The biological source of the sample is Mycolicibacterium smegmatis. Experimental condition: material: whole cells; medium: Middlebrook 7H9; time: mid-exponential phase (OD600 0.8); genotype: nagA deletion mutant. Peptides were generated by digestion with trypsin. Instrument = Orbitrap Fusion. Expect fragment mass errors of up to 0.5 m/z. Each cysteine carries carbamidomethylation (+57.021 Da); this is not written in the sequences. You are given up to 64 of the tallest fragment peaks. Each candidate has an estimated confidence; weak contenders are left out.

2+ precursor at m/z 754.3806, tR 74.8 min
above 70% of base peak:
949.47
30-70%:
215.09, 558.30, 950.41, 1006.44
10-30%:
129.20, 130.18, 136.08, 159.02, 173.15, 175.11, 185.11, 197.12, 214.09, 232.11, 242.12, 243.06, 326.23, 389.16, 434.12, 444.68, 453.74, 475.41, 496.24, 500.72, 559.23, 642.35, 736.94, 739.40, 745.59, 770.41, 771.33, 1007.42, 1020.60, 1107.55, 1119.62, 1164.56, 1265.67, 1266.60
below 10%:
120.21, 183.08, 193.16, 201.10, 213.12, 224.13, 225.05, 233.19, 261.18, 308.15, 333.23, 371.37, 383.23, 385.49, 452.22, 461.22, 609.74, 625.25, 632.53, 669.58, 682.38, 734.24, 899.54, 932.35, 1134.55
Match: ELTGSAPLGWYTGR, almost certain, 99%
PTMs: none
Molecular formula: C68H102N18O21
Calculated mass: 1506.7467 Da
Share of listed intensity explained: 46%
Bond coverage: 11 of 13
Source protein: Polysaccharide deacetylase family protein (MSMEG_5728, A0R473)
Residues: 151-164
Species: Mycolicibacterium smegmatis
Precursor neutral mass: 1506.747 Da
Peak identities: {"175.11": "y1 +R", "232.11": "y2 +G", "333.23": "y3 +T", "496.24": "y4 +Y", "682.38": "y5 +W", "739.40": "y6 +G", "949.47": "y8 +PL", "475.41": "y8^2+", "1020.60": "y9 +A", "1107.55": "y10 +S", "1164.56": "y11 +G", "1265.67": "y12 +T", "559.23": "b6", "214.09": "y2-18", "932.35": "y8-17", "225.05": "b2-18", "326.23": "b3-18", "383.23": "b4-18", "215.09": "a2", "745.59": "parent-18^2+", "136.08": "immonium Y", "159.02": "immonium W", "950.41": "y8 iso1"}